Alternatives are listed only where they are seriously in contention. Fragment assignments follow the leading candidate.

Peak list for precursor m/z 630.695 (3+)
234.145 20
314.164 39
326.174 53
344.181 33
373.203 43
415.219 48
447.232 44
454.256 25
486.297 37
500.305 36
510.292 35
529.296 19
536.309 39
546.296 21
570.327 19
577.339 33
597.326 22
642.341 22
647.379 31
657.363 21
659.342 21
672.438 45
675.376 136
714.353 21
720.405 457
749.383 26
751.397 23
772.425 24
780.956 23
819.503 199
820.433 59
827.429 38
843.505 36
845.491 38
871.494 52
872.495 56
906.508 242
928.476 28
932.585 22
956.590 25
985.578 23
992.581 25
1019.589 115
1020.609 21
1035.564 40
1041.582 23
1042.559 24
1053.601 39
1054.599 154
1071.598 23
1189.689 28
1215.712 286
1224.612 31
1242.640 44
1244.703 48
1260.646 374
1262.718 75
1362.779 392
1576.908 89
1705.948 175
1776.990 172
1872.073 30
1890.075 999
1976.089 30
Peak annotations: 1890.075 (prec), 720.405 (y6), 1362.779 (y12), 1215.712 (y11), 906.508 (y8), 1705.948 (y14), 1776.990 (y15), 675.376 (b5), 1019.589 (y9), 1576.908 (y13), 872.495 (b15 2+), 326.174 (int(EK(+86.04)-H2O)), 871.494 (b7), 415.219 (int(AEK(+86.04))), 373.203 (y3), 1053.601 (b9-H2O), 536.309 (b9 2+), 486.297 (y4), 510.292 (y9 2+), 344.181 (int(EK(+86.04))), 647.379 (a5), 772.425 (b6), 1071.598 (b9), 657.363 (b5-H2O)
ID: LAEK(+86.04)FPVISVPHLPEK
Posterior probability: 70%

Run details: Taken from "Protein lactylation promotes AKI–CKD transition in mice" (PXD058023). The sample material stems from Mus musculus. Experimental condition: material: kidney. Cleaved with trypsin. Data acquired on timsTOF Pro. The peak lists were processed by MaxQuant, which moves fragments of known charge to their 1+ m/z.